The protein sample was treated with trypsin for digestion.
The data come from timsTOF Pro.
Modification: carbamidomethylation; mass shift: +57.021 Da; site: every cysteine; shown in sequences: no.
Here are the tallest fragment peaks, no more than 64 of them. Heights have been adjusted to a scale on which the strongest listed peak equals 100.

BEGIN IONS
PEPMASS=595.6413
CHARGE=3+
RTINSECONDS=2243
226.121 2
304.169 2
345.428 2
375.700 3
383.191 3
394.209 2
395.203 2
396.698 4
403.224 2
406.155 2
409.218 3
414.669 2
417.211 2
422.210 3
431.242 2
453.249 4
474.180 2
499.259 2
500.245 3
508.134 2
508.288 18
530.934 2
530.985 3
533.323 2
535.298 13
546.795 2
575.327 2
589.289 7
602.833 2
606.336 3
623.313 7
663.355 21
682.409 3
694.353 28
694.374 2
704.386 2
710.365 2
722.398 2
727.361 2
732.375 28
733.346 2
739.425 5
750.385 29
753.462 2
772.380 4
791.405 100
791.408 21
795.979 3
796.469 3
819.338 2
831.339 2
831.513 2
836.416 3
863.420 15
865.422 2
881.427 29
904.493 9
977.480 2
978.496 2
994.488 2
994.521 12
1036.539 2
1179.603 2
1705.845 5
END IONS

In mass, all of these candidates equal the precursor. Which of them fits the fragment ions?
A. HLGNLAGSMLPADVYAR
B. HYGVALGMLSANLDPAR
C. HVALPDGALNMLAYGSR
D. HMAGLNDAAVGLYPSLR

Final answer: A, HLGNLAGSMLPADVYAR.

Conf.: 0.99
Explained peaks: 791.405: y7; 750.385: b8; 881.427: b9; 732.375: b8-18; 694.353: y6; 663.355: b7; 508.288: y4; 863.420: b9-18; 535.298: b5; 994.521: b10; 904.493: y8; 623.313: y5; 383.191: internal PADV; 422.210: b4; 375.700: b8^2; 409.218: y3; 606.336: b6; 977.480: b10-17; 1179.603: y11; 722.398: a8